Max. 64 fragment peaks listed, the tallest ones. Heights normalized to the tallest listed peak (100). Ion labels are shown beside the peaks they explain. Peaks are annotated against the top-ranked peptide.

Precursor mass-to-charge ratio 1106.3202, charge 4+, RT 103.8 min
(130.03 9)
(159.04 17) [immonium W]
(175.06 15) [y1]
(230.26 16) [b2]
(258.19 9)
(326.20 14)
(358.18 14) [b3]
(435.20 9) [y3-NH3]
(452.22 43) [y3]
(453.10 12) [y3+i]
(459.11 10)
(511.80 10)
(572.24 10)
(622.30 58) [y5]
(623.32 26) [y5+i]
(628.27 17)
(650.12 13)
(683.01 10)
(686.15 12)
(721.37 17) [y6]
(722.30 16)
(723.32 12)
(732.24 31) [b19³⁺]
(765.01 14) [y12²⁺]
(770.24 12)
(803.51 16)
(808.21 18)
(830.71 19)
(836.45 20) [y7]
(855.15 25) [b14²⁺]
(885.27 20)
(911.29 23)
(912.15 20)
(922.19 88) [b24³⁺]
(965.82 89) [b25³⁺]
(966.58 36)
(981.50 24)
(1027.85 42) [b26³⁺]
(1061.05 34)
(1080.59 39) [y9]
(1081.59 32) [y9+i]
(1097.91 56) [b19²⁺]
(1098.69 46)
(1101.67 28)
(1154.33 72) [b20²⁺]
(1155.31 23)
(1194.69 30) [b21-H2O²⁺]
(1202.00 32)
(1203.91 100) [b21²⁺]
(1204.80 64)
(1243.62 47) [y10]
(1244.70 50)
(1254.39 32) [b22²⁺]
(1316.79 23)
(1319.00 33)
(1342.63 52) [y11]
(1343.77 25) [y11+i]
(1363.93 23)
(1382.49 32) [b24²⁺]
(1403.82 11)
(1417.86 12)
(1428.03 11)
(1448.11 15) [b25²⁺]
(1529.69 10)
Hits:
1) KTQLEHILLRPDTYIGSVELVTQQMWVYDEDVGINYR | 99%
Mods: none; Calculated monoisotopic mass: 4421.2366 Da; Precursor error: +3.4 ppm; Explained intensity: 59%; From protein: DNA topoisomerase 2-alpha (Top2a, Q01320); Position in protein: 36-72; Order not shown by the fragments: K1-T2, L4-Y14, I15-E19, D29-E30, G33-I34, N35-Y36

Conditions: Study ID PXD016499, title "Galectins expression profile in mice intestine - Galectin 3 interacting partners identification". The sample comes from Mus musculus. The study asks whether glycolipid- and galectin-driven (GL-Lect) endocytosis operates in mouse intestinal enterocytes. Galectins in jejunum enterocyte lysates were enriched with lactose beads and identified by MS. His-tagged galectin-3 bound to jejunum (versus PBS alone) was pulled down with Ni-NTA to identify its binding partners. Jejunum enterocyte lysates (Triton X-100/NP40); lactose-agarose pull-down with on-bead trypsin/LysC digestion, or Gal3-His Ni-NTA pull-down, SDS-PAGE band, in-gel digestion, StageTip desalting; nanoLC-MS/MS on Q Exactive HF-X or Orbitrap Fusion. The protease used was trypsin. Precursor fragmentation: HCD. Fragment masses are of low resolution, good to about 0.5 m/z.